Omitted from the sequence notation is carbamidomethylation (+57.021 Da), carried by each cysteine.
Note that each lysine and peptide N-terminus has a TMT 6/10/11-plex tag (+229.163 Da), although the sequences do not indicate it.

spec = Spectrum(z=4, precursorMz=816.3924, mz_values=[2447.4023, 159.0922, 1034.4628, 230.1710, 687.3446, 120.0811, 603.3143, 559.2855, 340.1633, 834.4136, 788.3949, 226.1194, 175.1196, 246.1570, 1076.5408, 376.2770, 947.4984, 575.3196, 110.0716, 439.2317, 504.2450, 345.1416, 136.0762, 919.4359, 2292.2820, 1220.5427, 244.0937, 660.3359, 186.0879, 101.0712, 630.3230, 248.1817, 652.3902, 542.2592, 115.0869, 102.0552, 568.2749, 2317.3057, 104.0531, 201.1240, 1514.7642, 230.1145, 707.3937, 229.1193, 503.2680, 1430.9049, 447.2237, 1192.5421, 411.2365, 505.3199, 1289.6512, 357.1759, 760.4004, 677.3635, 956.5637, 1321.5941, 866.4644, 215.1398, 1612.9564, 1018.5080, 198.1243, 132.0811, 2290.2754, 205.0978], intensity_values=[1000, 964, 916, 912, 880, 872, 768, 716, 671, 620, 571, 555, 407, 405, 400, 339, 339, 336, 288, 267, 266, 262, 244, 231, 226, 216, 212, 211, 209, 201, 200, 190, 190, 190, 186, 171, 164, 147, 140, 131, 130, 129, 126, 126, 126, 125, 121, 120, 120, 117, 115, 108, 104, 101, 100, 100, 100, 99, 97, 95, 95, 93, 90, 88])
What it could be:
- GCGVGQMDWTQDLAPQNVELFGAPSEAR, probability 0.99
Calculated monoisotopic mass: 3261.5386 Da
Source protein: 182 kDa tankyrase-1-binding protein (TNKS1BP1, Q9C0C2)
Organism: Homo sapiens
Annotated peaks:
101.0712 imm. Q
102.0552 imm. E
104.0531 imm. M
120.0811 imm. F
159.0922 imm. W
175.1196 y1
186.0879 internal GQ
198.1243 internal PQ-28
201.1240 internal DL-28
205.0978 internal FG
226.1194 internal PQ
229.1193 internal DL
230.1145 internal TQ
230.1710 tag ion
244.0937 internal QD
246.1570 y2
340.1633 internal PQN
345.1416 internal TQD
357.1759 internal QDL
439.2317 internal PQNV
447.2237 b2
504.2450 b3
542.2592 y5-17
559.2855 y5
568.2749 internal PQNVE
575.3196 a4
603.3143 b4
630.3230 y6
660.3359 b5
687.3446 y7
760.4004 a6
788.3949 b6
834.4136 y8
919.4359 b7
947.4984 y9
1034.4628 b8
1076.5408 y10
1192.5421 a9
1220.5427 b9
1289.6512 y12
1321.5941 b10
1514.7642 y14

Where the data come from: Species of origin: Homo sapiens. The protease here was trypsin. Data were collected on Q Exactive HF-X. Where isotope peaks gave a fragment's charge, it was converted to its singly charged m/z.